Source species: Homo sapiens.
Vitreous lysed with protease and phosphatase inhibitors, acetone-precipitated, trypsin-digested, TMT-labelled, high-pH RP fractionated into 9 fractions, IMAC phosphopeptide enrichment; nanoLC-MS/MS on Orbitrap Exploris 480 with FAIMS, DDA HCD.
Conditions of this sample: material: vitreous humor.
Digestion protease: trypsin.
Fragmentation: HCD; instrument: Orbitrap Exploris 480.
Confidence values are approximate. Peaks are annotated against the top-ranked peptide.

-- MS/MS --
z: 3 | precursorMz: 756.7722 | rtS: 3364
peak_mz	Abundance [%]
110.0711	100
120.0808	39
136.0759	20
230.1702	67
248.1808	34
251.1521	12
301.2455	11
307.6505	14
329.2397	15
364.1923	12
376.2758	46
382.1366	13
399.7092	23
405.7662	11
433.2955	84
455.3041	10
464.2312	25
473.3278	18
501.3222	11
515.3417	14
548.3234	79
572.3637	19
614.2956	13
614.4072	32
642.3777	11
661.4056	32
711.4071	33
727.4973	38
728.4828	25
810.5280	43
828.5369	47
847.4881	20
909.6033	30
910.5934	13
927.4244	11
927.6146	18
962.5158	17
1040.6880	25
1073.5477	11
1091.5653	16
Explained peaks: {"y1 +K[TMT6plex]": 376.2758, "y2 +G": 433.2955, "y3 +N[Deamidated]": 548.3234, "y4 +L": 661.4056, "y5 +W": 847.4881, "y6 +D": 962.5158, "y7 +Q[Deamidated]": 1091.5653, "b1 +[TMT6plex]-V": 329.2397, "b3 +VS": 515.3417, "b4 +V": 614.4072, "b5 +L": 727.4973, "b6 +T": 828.5369, "b7 +V": 927.6146, "b8 +L": 1040.6880, "b11²⁺ +HQ[Deamidated]D": 711.4071, "y7-H2O": 1073.5477, "b6-H2O": 810.5280, "b7-H2O": 909.6033, "a1": 301.2455, "internal LH": 251.1521, "internal HQ[Deamidated]D": 382.1366, "imm. H": 110.0711, "cleaved tag": 230.1702}
Assignment: [TMT6plex]-VVSVLTVLHQ[Deamidated]DWLN[Deamidated]GK[TMT6plex] - 99%
Mods: a TMT 6/10/11-plex tag on the N-terminus, deamidation on Q10, deamidation on N14 and a TMT 6/10/11-plex tag on K16
Mass error: +0.7 ppm
Matched intensity: 72%
Cleavages seen: 14 of 15
Neutral mass: 2267.295 Da